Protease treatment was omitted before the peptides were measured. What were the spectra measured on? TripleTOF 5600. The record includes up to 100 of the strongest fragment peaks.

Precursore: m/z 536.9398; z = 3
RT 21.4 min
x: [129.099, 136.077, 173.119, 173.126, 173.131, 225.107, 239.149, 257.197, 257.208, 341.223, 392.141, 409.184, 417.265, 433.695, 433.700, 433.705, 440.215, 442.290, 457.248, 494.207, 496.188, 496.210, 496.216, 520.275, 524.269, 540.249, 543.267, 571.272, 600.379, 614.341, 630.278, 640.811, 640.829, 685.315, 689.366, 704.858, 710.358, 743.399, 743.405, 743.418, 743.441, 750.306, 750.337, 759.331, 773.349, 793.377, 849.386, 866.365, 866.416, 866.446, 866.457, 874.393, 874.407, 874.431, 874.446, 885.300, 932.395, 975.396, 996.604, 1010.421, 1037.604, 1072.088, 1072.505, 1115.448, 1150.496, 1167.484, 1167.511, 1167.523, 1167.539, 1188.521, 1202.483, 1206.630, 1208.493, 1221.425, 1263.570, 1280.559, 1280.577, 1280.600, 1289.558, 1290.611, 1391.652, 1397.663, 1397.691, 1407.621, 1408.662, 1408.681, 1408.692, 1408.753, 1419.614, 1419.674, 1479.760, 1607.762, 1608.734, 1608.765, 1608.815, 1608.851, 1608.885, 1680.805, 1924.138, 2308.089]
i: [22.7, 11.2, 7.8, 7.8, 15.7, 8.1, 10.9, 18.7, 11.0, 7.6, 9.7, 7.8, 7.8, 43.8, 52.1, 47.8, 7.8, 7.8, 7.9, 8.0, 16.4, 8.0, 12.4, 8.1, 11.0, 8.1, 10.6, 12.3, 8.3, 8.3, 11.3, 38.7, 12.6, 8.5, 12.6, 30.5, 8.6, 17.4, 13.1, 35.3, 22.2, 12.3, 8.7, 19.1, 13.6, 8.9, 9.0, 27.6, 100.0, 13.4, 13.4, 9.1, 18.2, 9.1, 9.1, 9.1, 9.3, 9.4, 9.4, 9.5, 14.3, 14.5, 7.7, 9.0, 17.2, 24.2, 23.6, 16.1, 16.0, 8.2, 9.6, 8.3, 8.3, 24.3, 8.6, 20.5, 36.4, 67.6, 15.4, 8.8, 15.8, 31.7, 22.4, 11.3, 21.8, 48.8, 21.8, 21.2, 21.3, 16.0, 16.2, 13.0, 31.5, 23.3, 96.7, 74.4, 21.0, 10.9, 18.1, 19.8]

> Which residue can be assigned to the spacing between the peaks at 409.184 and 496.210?
A difference of 87.026 is observed; it matches serine (S), residue mass 87.032.

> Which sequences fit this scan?
SIKLWDVRDSMCR (0.99)

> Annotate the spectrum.
866.416,y7
1608.815,precursor
433.700,y7++
1408.681,y11
640.811,y10++
1280.577,y10
704.858,y11++
1167.511,y9
1150.496,y9-NH3
1391.652,y11-NH3
743.405,b6
750.306,y6-NH3
392.141,y3-NH3
849.386,y7-NH3
1263.570,y10-NH3
496.210,y4
442.290,b4
409.184,y3
173.126,a2

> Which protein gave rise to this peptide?
Guanine nucleotide-binding protein G(I)/G(S)/G(T) subunit beta-2 (GNB2, P62879), residues 207 to 219.

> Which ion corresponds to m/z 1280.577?
For m/z 1280.577, the assignment is y10: the last 10 residues (LWDVRDSMCR), charge 1+.